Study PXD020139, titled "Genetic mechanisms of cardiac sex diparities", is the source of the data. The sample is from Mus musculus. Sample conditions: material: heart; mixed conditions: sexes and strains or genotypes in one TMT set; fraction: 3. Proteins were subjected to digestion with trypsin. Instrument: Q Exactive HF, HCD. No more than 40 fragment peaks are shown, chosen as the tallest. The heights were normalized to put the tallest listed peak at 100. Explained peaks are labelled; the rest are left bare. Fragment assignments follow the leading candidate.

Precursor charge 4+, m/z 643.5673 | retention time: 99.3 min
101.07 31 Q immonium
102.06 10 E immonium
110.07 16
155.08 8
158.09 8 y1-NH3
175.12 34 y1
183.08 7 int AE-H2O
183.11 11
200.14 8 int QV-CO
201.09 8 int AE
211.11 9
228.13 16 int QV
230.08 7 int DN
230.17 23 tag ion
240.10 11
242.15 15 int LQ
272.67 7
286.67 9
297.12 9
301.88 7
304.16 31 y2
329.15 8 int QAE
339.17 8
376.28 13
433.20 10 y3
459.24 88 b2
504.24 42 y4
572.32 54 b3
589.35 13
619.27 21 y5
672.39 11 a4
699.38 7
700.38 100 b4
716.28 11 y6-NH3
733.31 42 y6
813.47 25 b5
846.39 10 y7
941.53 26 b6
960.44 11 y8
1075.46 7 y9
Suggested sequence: (tmt)-NDLQLQVQAEQDNLNDAEER, confident, 99%
Modifications: a TMT 6/10/11-plex tag on the N-terminus
Chemical formula: C102[13C]4H172N31[15N]O42
Calculated monoisotopic mass: 2570.2411 Da
Precursor error: -0.4 ppm
Intensity explained: 84%
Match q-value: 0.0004
Protein's organism: Mus musculus
Stretches of unproven order: N1-D2, V7-Q11